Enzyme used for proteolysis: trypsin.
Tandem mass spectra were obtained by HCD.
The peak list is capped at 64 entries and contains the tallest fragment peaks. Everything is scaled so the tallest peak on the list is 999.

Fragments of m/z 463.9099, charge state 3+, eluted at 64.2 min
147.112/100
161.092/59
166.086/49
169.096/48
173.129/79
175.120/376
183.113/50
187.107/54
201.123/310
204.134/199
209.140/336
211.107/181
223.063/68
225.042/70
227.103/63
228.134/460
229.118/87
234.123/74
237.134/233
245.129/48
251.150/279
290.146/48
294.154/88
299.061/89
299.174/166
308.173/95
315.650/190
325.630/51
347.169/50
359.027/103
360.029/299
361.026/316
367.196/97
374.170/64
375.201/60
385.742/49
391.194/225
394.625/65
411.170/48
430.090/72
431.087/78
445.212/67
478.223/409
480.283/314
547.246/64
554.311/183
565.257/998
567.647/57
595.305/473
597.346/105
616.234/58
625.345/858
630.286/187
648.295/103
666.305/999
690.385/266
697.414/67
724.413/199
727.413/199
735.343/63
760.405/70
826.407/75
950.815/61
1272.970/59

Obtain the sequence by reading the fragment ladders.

Precursor at m/z 463.9099 and 3+, hence neutral mass 1388.708 Da.

For the y series, read from the C-terminus and start from water plus a proton (19.018):
y1 175.120: +156.102 = R
y2 290.146: +115.026 = D
y3 391.194: +101.048 = T
y4 478.223: +87.029 = S
y5 565.257: +87.034 = S
y6 666.305: +101.048 = T
Last y ion to whole peptide (MH+): 723.41 = residues not identified by this step

b series, N-terminal residue first, counted from a proton (1.007):
b2 251.150: +250.143 = perhaps H + L/I (order unknown)
b3 308.173: +57.023 = G
b5 554.311: +246.138 = perhaps F + V (order unknown)
b6 625.345: +71.034 = A
b7 724.413: +99.068 = V

Putting the steps together: (250.143 Da)G(246.138 Da)AVTSSTDR. This is not a full sequence.

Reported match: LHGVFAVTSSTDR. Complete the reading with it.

250.143: LH, 250.143 by calculation
246.138: VF, 246.137 by calculation
Its calculated mass is 1388.705 Da, and the precursor gives 1388.708.

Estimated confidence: 99%
Annotation: {"y1": 175.120, "y2": 290.146, "y3": 391.194, "y4": 478.223, "y5": 565.257, "y6": 666.305, "b2": 251.150, "b3": 308.173, "b5": 554.311, "b6": 625.345, "b7": 724.413, "y3-17": 374.170, "y5-18": 547.246, "y6-18": 648.295, "a6": 597.346, "int. VT-28": 173.129, "int. VT-18": 183.113, "int. VT": 201.123, "int. HGV": 294.154, "int. GVFA": 375.201}